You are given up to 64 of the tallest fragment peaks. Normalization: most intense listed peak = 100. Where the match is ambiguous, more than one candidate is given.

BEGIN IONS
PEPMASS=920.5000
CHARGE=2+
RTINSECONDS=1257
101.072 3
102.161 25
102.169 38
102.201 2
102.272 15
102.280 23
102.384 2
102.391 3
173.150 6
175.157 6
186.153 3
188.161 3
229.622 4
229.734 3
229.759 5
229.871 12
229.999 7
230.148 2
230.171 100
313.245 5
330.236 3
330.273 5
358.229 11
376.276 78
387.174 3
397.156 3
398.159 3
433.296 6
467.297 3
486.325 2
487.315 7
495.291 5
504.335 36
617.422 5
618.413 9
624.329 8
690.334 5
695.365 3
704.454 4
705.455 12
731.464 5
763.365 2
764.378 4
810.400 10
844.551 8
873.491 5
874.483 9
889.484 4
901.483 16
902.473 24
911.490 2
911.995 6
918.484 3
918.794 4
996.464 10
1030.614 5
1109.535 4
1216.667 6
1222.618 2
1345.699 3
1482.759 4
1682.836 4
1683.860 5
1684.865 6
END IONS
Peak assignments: 376.276: y1 +K[+229.1629], 433.296: y2 +G, 504.335: y3 +A, 731.464: y5 +IN, 844.551: y6 +L, 1030.614: y8 +AD, 1216.667: y10 +AD, 1345.699: y11 +E, 1482.759: y12 +H, 358.229: b1 +[+229.1629]-Q, 495.291: b2 +H, 624.329: b3 +E, 695.365: b4 +A, 810.400: b5 +D, 996.464: b7 +AD, 1109.535: b8 +L, 1222.618: b9 +I, 486.325: y3-H2O, 487.315: y3-NH3, 330.236: a1, 467.297: a2, 911.490: p-H2O++, 911.995: p-NH3++, 101.072: immonium Q, 230.171: cleaved tag
Top candidate: [+229.1629]-QHEADADLINAGK[+229.1629] - high, 99%
Modified residues: a TMT 6/10/11-plex tag on the N-terminus and a TMT 6/10/11-plex tag on K13
Monoisotopic mass: 1838.9892 Da
Matched intensity: 52%
Backbone bonds with an ion: 11 of 12
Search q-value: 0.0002
Taxon: Homo sapiens

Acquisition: Sample source (organism): Homo sapiens. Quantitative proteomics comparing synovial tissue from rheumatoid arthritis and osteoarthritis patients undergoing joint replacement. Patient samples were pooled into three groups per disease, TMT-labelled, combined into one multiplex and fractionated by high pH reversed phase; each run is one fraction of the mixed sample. The sample: run type: fraction series; material: synovial tissue; mixed groups: rheumatoid arthritis pools and osteoarthritis pools; extract: high pH reversed-phase peptide fraction. Protein digestion was performed with trypsin. The instrument in this experiment was Q Exactive; ions were fragmented by HCD.